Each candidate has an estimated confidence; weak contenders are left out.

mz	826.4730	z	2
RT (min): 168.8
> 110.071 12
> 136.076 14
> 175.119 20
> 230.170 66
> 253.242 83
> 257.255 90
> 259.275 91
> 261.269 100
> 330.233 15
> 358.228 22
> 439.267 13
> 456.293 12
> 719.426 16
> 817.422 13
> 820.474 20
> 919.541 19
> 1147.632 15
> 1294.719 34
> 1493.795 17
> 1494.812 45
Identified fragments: y1 +R (175.119), y4 +PLA (456.293), y10 (1147.632), y11 +F (1294.719), b1 +[TMT6plex]-Q (358.228), b4 +FTL (719.426), b5 +T (820.474), b6 +V (919.541), y4-NH3 (439.267), a1 (330.233), immonium Y (136.076), intact tag (230.170)
Sequences that fit:
1. [TMT6plex]-QFTLTVYNPLAR, 99%
Error: +1.1 ppm; Explained intensity: 37%; Cleavages seen: 7 of 11; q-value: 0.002; Source protein: Alpha-mannosidase (MGAL_10B028265, A0A8B6FCA2); Protein's organism: Mytilus galloprovincialis; Residues whose order the peaks leave open: T3-L4, Y7-N8, P9-A11

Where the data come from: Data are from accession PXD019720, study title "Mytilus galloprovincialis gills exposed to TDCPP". This sample is of Mytilus galloprovincialis origin. Sample details: run type: fraction series; material: gills; mixed conditions: control, solvent control (acetone) and TDCPP 10 µg/L at 7 and 28 days; extract: high pH reversed-phase peptide fraction; fraction: fraction 8. The proteins underwent trypsin digestion. What were the spectra measured on? LTQ Orbitrap Elite.